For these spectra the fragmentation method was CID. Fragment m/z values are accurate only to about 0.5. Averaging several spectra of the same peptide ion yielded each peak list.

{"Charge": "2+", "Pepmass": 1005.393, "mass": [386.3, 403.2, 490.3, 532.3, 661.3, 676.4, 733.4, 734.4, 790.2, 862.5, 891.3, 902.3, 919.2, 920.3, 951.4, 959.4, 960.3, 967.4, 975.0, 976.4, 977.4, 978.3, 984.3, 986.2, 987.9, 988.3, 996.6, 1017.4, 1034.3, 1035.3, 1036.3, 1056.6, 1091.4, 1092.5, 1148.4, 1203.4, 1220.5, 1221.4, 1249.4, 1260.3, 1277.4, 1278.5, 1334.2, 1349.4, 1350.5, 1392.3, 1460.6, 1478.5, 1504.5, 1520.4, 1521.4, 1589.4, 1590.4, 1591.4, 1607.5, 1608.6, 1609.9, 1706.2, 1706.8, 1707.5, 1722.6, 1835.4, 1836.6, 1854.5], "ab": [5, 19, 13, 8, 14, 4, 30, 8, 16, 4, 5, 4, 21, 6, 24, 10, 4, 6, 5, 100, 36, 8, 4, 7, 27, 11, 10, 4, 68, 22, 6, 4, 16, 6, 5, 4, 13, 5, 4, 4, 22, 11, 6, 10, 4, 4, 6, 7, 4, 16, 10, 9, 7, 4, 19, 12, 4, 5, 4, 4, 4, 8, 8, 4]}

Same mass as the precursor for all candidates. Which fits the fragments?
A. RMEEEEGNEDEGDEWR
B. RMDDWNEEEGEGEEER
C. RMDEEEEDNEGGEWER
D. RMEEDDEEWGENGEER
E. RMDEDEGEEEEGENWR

Answer: C
The b and y ion matches total 6 for A, 6 for B, 23 for C, 13 for D and 12 for E.

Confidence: 0.99
Ions assigned:
* 976.4 = y8
* 1034.3 = b8
* 977.4 = y8 M+1
* 733.4 = y6
* 1277.4 = b10
* 1035.3 = b8 M+1
* 919.2 = b7
* 403.2 = b3
* 1607.5 = y13
* 790.2 = b6
* 1520.4 = b13
* 1091.4 = y9
* 661.3 = b5
* 490.3 = y3
* 1220.5 = y10
* 1608.6 = y13 M+1
* 1278.5 = b10 M+1
* 1349.4 = y11
* 1521.4 = b13 M+1
* 996.6 = precursor-H2O^2+
* 959.4 = y8-NH3
* 532.3 = b4
* 734.4 = y6 M+1
* 1478.5 = y12
* 920.3 = b7 M+1
* 1460.6 = y12-H2O
* 1092.5 = y9 M+1
* 1148.4 = b9
* 386.3 = b3-NH3
* 891.3 = a7
* 1221.4 = y10 M+1
* 1203.4 = y10-NH3
* 902.3 = b7-NH3
* 960.3 = y8-NH3 M+1
* 1350.5 = y11 M+1
* 1017.4 = b8-NH3
* 1260.3 = b10-NH3
* 1722.6 = y14
* 862.5 = y7
* 1249.4 = a10
* 1706.8 = b14
* 676.4 = y5